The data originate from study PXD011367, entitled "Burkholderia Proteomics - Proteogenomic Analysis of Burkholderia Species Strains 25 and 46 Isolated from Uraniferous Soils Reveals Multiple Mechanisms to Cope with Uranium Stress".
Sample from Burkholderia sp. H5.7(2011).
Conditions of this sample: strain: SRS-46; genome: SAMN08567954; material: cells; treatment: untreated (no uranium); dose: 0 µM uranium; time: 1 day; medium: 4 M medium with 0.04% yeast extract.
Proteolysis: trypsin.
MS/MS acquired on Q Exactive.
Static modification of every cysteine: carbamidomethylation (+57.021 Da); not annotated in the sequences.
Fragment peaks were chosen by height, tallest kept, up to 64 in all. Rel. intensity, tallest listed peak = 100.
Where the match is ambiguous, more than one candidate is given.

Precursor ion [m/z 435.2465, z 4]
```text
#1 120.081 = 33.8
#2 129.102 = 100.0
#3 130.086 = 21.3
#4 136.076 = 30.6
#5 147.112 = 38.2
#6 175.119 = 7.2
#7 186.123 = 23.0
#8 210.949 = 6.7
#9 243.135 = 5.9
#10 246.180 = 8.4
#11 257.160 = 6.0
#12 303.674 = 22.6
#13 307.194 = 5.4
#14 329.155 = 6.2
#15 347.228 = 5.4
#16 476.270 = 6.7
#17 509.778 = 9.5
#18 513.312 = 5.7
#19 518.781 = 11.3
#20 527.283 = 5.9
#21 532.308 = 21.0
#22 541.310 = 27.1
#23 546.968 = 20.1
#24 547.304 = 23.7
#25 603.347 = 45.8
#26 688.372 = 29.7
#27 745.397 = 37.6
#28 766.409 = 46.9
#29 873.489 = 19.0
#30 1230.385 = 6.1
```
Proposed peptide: VGDRVLFGKYAGQTVK (99%)
Mods: none; Elemental formula: C79H128N22O22; Mass error: -0.3 ppm; Matched intensity: 69%; Bond coverage: 9 of 15; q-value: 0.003
Ions assigned: imm. F 120.081, a(2)+ 129.102, y(1)-NH3+ 130.086, imm. Y 136.076, y(1)+ 147.112, int GK 186.123, y(2)+ 246.180, int GDR 329.155, y(3)+ 347.228, y(9)++ 476.270, b(5)+ 527.283, y(5)+ 532.308, y(15)+++ 546.968, y(15)+++ isotope 547.304, y(6)+ 603.347, y(7)+ 766.409